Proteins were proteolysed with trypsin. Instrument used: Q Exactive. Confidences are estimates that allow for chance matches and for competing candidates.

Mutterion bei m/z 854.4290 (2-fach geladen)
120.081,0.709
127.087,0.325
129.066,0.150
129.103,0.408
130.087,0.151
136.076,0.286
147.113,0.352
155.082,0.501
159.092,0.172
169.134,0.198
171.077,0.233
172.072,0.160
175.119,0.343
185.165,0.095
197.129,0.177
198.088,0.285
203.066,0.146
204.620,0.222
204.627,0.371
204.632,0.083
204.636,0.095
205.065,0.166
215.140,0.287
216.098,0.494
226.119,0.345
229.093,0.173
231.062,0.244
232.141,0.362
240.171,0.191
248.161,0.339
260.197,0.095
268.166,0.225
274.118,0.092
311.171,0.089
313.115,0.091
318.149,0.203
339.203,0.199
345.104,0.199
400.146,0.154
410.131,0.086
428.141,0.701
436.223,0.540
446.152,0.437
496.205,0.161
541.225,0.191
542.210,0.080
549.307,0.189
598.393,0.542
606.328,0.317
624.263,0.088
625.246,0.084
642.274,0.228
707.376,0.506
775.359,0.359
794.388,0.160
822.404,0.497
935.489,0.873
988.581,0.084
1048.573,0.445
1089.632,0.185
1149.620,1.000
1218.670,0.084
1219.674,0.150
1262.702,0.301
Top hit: DDNTLTILDTGIGMTK - 0.99
Mods: none
Calculated monoisotopic mass: 1706.8397 Da
Precursor error: +2.2 ppm
Intensity explained: 53%
Observed mass: 1706.843 Da
Ions assigned: 147.113 = y1 +K; 248.161 = y2 +T; 436.223 = y4 +GM; 549.307 = y5 +I; 606.328 = y6 +G; 707.376 = y7 +T; 822.404 = y8 +D; 935.489 = y9 +L; 1048.573 = y10 +I; 1149.620 = y11 +T; 1262.702 = y12 +L; 231.062 = b2 +DD; 345.104 = b3 +N; 446.152 = b4 +T; 129.103 = y1-H2O; 130.087 = y1-NH3; 428.141 = b4-H2O; 541.225 = b5-H2O; 542.210 = b5-NH3; 642.274 = b6-H2O; 203.066 = a2; 197.129 = internal-TL-H2O; 198.088 = internal-NT-H2O; 215.140 = internal-TL; 216.098 = internal-NT